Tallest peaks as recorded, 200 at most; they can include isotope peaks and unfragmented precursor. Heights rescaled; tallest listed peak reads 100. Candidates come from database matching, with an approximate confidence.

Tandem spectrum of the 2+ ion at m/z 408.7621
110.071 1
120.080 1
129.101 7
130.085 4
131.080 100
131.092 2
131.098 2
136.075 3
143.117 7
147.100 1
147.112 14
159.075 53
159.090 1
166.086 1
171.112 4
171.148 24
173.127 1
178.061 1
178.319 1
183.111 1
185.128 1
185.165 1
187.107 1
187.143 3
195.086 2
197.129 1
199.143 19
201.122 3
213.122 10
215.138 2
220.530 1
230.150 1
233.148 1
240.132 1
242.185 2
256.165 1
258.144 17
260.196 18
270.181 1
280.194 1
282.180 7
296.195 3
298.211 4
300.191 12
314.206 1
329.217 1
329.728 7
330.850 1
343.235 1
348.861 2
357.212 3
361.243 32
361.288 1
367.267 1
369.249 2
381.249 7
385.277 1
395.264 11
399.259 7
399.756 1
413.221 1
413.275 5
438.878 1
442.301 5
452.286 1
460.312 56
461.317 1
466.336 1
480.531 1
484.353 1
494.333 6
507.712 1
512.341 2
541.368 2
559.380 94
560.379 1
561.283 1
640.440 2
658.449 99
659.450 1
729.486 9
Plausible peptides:
  SAVVVTLK | firm
Modifications: none | Formula: C37H69N9O11 | Intensity explained: 90% | Measured neutral mass: 815.510 Da | Residues whose order the peaks leave open: none
Annotated peaks:
y1-H2O: 129.101
y1-NH3: 130.085
a2: 131.080
internal-AV-CO: 143.117
y1: 147.112
b2: 159.075
internal-AV: 171.112
internal-VV-CO: 171.148
internal-VT-CO: 173.127
internal-VT-H2O: 183.111
internal-TL-CO: 187.143
internal-TL-H2O: 197.129
internal-VV: 199.143
internal-VT: 201.122
internal-TL: 215.138
a3: 230.150
b3-H2O: 240.132
y2-H2O: 242.185
b3: 258.144
y2: 260.196
internal-AVV: 270.181
y5++: 280.194
internal-VVT-H2O: 282.180
internal-VTL-H2O: 296.195
internal-VVV: 298.211
internal-VVT: 300.191
internal-VTL: 314.206
a4: 329.217
y6++: 329.728
y3-H2O: 343.235
b4: 357.212
y3: 361.243
internal-AVVV: 369.249
internal-VVVT: 399.259
internal-VVTL: 413.275
y4-H2O: 442.301
y4: 460.312
y4 iso1: 461.317
y5-H2O: 541.368
y5: 559.380
y5 iso1: 560.379
y6-H2O: 640.440
y6: 658.449
y6 iso1: 659.450
y7: 729.486

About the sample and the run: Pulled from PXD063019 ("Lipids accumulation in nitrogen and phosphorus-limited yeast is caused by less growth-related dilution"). Organisms in this study: Yarrowia lipolytica and Rhodotorula toruloides. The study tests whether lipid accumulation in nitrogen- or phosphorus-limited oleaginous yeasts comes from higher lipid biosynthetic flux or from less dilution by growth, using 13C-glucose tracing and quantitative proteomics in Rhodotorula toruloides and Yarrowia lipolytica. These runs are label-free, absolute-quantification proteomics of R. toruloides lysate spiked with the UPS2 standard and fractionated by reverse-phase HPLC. Conditions of this sample: strain: IFO0880; material: cells; method: label-free data-dependent acquisition, Orbitrap Fusion Lumos. The digestion used trypsin. Fragmented using HCD.